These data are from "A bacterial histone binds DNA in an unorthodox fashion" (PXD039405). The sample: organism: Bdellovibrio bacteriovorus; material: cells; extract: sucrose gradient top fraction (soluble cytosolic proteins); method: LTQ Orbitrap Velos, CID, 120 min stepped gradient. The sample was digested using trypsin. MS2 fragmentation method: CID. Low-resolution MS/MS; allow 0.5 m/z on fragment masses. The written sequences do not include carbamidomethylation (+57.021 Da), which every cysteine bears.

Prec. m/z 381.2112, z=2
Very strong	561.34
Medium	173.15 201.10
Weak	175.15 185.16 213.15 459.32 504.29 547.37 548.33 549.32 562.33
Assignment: SLGDITR
Assignment confidence: 50%
Competing matches: SLGESIR 20%; something else 30%
The fragments do not clearly separate these candidates.
Neutral mass: 760.408 Da
Labelled peaks for the leading candidate: 173.15 a2, 175.15 y1, 201.10 b2, 504.29 y4, 561.34 y5, 562.33 y5 isotope